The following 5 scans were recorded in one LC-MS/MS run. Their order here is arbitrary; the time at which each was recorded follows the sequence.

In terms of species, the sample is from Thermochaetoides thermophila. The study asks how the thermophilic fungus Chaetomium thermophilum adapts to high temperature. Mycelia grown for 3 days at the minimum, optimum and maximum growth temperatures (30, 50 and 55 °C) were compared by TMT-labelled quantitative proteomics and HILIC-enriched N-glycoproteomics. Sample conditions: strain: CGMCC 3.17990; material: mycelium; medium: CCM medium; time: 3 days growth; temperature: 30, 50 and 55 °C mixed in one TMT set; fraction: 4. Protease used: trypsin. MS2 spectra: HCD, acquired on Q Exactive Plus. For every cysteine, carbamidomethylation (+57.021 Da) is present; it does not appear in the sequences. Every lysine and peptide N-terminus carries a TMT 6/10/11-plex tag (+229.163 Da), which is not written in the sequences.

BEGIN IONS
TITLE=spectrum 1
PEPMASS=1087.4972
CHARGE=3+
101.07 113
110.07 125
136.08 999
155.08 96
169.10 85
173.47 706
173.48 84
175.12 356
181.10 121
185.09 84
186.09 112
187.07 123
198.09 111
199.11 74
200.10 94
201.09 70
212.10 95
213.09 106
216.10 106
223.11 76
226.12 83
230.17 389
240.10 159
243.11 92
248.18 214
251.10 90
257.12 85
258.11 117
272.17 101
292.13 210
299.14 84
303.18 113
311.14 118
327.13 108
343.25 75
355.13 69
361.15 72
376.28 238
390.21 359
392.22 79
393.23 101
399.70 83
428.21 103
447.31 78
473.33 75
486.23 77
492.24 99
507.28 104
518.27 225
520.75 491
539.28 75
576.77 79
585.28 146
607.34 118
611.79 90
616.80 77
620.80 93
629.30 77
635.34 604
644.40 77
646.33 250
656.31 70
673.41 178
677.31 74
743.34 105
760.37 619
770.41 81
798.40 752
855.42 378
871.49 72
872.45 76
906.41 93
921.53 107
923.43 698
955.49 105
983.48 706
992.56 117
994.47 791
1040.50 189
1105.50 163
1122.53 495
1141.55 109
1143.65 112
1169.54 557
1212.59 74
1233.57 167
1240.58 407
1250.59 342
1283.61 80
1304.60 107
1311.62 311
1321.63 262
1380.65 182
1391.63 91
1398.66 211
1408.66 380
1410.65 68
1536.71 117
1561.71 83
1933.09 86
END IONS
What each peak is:
  175.12 y1 +R
  303.18 y2 +Q
  390.21 y3 +S
  518.27 y4 +Q
  646.33 y5 +Q
  760.37 y6 +N
  923.43 y7 +Y
  994.47 y8 +A
  1122.53 y9 +Q
  1250.59 y10 +Q
  1321.63 y11 +A
  1408.66 y12 +S
  1536.71 y13 +Q
  393.23 b1 +Y
  507.28 b2 +N
  635.34 b3 +Q
  798.40 b4 +Y
  855.42 b5 +G
  983.48 b6 +Q
  1040.50 b7 +G
  1169.54 b8 +E
  1240.58 b9 +A
  1311.62 b10 +A
  1398.66 b11 +S
  1561.71 b12 +Y
  629.30 y5-NH3
  743.34 y6-NH3
  906.41 y7-NH3
  1105.50 y9-NH3
  1233.57 y10-NH3
  616.80 y10-H2O²⁺
  1304.60 y11-NH3
  1391.63 y12-NH3
  1380.65 b11-H2O
  607.34 a3
  770.41 a4
  955.49 a6
  1141.55 a8
  1212.59 a9
  1283.61 a10
  186.09 internal-GQ
  187.07 internal-GE
  198.09 internal-QS-H2O
  200.10 internal-AQ
  201.09 internal-EA
  216.10 internal-QS
  223.11 internal-SY-CO
  240.10 internal-GEA-H2O
  243.11 internal-NQ
  251.10 internal-SY
  257.12 internal-QQ
  258.11 internal-GEA
  292.13 internal-QY
  101.07 immonium Q
  136.08 immonium Y
  230.17 tag ion
What it could be:
- YNQYGQGEAASYYQSAQQAYNQQSQR: confident
Retention time: 26.8 min

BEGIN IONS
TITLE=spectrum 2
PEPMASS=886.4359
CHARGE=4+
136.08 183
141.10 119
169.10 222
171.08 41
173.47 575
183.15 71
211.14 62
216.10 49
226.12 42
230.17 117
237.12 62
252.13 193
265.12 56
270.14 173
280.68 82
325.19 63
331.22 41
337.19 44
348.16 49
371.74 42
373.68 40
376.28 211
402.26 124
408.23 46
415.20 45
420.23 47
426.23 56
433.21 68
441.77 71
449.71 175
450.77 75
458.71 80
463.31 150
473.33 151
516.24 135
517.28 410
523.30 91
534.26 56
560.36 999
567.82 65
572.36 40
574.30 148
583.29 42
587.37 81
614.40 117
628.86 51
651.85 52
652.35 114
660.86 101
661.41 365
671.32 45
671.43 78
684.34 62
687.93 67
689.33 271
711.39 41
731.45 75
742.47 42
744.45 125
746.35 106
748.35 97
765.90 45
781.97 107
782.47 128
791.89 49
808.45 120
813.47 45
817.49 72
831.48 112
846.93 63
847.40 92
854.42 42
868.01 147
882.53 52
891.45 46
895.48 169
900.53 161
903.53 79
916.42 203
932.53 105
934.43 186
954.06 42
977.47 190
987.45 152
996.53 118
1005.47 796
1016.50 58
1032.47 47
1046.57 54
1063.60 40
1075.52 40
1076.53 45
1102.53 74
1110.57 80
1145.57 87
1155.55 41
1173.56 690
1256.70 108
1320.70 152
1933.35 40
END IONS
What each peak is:
  376.28 y1 +K
  463.31 y2 +S
  560.36 y3 +P
  280.68 y3²⁺
  661.41 y4 +T
  808.45 y5 +M[+15.9949]
  895.48 y6 +S
  996.53 y7 +T
  1110.57 y8 +N
  1320.70 y10 +PL
  660.86 y10²⁺
  331.22 b1 +T
  402.26 b2 +A
  517.28 b3 +N[+0.9840]
  574.30 b4 +G
  689.33 b5 +N[+0.9840]
  746.35 b6 +G
  847.40 b7 +T
  934.43 b8 +S
  1005.47 b9 +A
  1102.53 b10 +P
  1173.56 b11 +A
  744.45 y5-CH4SO
  831.48 y6-CH4SO
  932.53 y7-CH4SO
  1046.57 y8-CH4SO
  1256.70 y10-CH4SO
  628.86 y10-CH4SO²⁺
  651.85 y10-H2O²⁺
  652.35 y10-NH3²⁺
  671.32 b5-H2O
  916.42 b8-H2O
  987.45 b9-H2O
  1155.55 b11-H2O
  977.47 a9
  1145.57 a11
  141.10 internal-AP-CO
  169.10 internal-AP
  183.15 internal-PL-CO
  211.14 internal-PL
  216.10 internal-NT
  237.12 internal-TY-CO
  252.13 internal-PAT-H2O
  265.12 internal-TY
  270.14 internal-PAT
  325.19 internal-PLN
  337.19 internal-APAP
  426.23 internal-NTPL
  433.21 internal-PATY
  534.26 internal-PATYT
  136.08 immonium Y
  230.17 tag ion
What it could be:
- TAN[+0.9840]GN[+0.9840]GTSAPAPATYTVDSNTPLNTSM[+15.9949]TPSK: confident
Retention time: 24.8 min

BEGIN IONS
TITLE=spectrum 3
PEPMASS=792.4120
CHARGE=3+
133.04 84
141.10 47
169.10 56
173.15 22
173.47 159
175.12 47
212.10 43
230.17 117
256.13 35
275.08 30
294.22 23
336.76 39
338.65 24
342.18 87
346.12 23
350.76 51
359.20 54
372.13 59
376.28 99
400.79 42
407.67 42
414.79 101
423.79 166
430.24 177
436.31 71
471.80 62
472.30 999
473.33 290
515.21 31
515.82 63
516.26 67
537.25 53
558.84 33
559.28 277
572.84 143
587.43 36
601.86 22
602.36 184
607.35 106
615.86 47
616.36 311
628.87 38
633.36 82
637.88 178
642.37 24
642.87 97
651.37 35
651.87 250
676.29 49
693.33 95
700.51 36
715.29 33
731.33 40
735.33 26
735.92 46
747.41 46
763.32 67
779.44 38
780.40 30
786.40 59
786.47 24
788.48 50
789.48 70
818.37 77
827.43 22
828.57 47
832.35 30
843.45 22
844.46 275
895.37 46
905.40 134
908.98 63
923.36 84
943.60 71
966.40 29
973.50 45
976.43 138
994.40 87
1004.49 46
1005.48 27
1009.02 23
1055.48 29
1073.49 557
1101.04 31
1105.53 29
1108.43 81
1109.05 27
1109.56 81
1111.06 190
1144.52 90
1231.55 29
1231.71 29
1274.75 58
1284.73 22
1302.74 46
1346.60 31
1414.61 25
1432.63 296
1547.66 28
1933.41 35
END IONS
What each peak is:
  175.12 y1 +R
  359.20 y3 +PS
  430.24 y4 +A
  559.28 y5 +E
  731.33 y7 +GD
  818.37 y8 +S
  905.40 y9 +S
  976.43 y10 +A
  1073.49 y11 +P
  537.25 y11²⁺
  1144.52 y12 +A
  1231.55 y13 +S
  1432.63 y15 +SN
  1547.66 y16 +N[+0.9840]
  587.43 b1 +K
  294.22 b1²⁺
  700.51 b2 +L
  350.76 b2²⁺
  828.57 b3 +Q
  414.79 b3²⁺
  943.60 b4 +N[+0.9840]
  472.30 b4²⁺
  515.82 b5²⁺ +S
  572.84 b6²⁺ +N
  1231.71 b7 +S
  616.36 b7²⁺
  1302.74 b8 +A
  651.87 b8²⁺
  735.92 b10²⁺ +PA
  779.44 b11²⁺ +S
  908.98 b14²⁺ +SGD
  973.50 b15²⁺ +E
  1009.02 b16²⁺ +A
  342.18 y3-NH3
  1055.48 y11-H2O
  1414.61 y15-H2O
  607.35 b7-H2O²⁺
  1284.73 b8-H2O
  642.87 b8-H2O²⁺
  1274.75 a8
  141.10 internal-AP-CO
  169.10 internal-AP
  256.13 internal-SAP
  515.21 internal-PASSGD
  230.17 tag ion
What it could be:
- KLQN[+0.9840]SNSAPASSGDEAPSR: confident
Retention time: 13.9 min

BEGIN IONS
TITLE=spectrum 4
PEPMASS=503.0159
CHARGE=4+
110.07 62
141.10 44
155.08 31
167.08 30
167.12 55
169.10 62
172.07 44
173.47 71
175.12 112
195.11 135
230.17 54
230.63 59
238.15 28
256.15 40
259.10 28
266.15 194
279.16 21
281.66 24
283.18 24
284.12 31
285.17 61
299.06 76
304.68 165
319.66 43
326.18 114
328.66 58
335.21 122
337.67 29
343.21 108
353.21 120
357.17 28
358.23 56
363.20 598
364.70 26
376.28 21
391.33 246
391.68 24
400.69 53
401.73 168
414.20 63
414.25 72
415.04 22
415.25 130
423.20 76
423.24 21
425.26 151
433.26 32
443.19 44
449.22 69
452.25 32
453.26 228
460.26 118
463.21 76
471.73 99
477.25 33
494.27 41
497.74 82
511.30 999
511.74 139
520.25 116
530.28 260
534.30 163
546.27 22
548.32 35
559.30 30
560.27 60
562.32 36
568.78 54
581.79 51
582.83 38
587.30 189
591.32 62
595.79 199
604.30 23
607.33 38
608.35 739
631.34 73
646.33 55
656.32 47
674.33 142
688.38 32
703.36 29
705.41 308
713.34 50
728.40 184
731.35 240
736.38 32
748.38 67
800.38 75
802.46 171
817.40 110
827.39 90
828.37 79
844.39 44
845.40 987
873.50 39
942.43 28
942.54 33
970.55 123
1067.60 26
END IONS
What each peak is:
  175.12 y1 +R
  343.21 y3 +PA
  414.25 y4 +A
  511.30 y5 +P
  256.15 y5²⁺
  608.35 y6 +P
  304.68 y6²⁺
  705.41 y7 +P
  353.21 y7²⁺
  802.46 y8 +P
  401.73 y8²⁺
  873.50 y9 +A
  970.55 y10 +P
  1067.60 y11 +P
  534.30 y11²⁺
  582.83 y12²⁺ +P
  358.23 b2 +GA
  415.25 b3 +G
  530.28 b4 +N[+0.9840]
  587.30 b5 +G
  674.33 b6 +S
  731.35 b7 +G
  845.40 b8 +N
  326.18 y3-NH3
  494.27 y5-NH3
  591.32 y6-NH3
  688.38 y7-NH3
  631.34 y13-NH3²⁺
  817.40 y18-H2O²⁺
  656.32 b6-H2O
  713.34 b7-H2O
  827.39 b8-H2O
  828.37 b8-NH3
  559.30 a5
  646.33 a6
  703.36 a7
  141.10 internal-PA-CO
  167.12 internal-PP-CO
  169.10 internal-PA
  172.07 internal-GN
  195.11 internal-PP
  259.10 internal-SGN
  266.15 internal-PPA
  363.20 internal-PPPA
  460.26 internal-PPPAP
  230.17 tag ion
What it could be:
- GAGN[+0.9840]GSGNPPPAPPPPAPAR: confident
Retention time: 14.9 min

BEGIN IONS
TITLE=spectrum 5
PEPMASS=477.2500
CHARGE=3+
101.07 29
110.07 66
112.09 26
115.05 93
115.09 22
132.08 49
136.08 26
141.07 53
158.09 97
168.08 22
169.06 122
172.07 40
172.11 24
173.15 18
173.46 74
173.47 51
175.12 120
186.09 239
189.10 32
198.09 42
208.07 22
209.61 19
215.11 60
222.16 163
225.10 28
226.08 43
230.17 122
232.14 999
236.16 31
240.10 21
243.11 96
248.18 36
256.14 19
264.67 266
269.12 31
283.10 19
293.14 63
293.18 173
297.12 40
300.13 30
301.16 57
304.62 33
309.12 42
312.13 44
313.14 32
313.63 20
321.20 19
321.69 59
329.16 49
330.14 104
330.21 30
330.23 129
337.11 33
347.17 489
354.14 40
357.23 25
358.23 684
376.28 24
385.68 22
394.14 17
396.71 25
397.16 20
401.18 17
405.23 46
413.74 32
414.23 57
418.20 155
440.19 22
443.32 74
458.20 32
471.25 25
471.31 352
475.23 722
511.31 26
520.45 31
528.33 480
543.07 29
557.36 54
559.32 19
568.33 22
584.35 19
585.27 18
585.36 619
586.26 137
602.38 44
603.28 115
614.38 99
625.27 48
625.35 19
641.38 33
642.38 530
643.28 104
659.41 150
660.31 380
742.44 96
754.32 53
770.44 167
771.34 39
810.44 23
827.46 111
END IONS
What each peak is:
  175.12 y1 +R
  232.14 y2 +G
  347.17 y3 +N[+0.9840]
  418.20 y4 +A
  209.61 y4²⁺
  475.23 y5 +G
  603.28 y6 +Q
  660.31 y7 +G
  358.23 b1 +Q
  471.31 b2 +I
  528.33 b3 +G
  585.36 b4 +G
  642.38 b5 +G
  770.44 b6 +Q
  827.46 b7 +G
  158.09 y1-NH3
  215.11 y2-NH3
  329.16 y3-H2O
  330.14 y3-NH3
  401.18 y4-NH3
  458.20 y5-NH3
  586.26 y6-NH3
  643.28 y7-NH3
  771.34 y8-NH3
  511.31 b3-NH3
  568.33 b4-NH3
  625.35 b5-NH3
  330.23 a1
  443.32 a2
  557.36 a4
  614.38 a5
  742.44 a6
  471.25 parent-H2O³⁺
  115.05 internal-GG
  172.07 internal-GGG
  186.09 internal-GQ
  243.11 internal-GGQ
  300.13 internal-GGGQ
  101.07 immonium Q
  112.09 immonium R-NH3
  230.17 tag ion
What it could be:
- QIGGGQGQGAN[+0.9840]GR: confident
Retention time: 11.9 min